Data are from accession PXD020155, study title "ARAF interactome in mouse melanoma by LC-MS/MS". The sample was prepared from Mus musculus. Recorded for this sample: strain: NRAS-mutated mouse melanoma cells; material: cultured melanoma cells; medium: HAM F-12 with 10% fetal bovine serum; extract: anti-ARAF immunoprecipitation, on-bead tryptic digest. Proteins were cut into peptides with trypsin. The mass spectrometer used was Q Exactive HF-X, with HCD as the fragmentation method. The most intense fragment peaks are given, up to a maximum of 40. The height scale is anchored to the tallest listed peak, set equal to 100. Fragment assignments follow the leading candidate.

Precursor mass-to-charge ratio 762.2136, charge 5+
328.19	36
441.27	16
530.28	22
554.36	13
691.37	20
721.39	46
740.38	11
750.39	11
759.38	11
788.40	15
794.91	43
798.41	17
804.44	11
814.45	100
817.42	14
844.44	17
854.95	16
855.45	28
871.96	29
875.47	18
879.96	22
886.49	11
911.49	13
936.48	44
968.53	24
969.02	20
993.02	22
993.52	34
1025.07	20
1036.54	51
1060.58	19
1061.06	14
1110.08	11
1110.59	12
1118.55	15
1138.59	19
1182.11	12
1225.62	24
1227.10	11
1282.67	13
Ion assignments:
814.45 y13 2+
871.96 y14 2+
936.48 y15 2+
993.02 y16 2+
1036.54 y17 2+
691.37 y17 3+
1110.08 y18 2+
740.38 y18 3+
1138.59 y19 2+
759.38 y19 3+
1182.11 y20 2+
788.40 y20 3+
1225.62 y21 2+
817.42 y21 3+
328.19 b3
441.27 b4
554.36 b5
1060.58 b9
993.52 y16 2+ isotope
Top hit: DLVILLYETALLSSGFSLEDPQTHANRIYRMIK [90%]
PTMs: none
Chemical formula: C172H276N44O51S
Explained intensity: 55%
Source protein: Heat shock protein HSP 90-alpha (Hsp90aa1, P07901)
Precursor neutral mass: 3806.032 Da
Order not shown by the fragments: D1-V3, L6-T9, A10-L12, P21-K33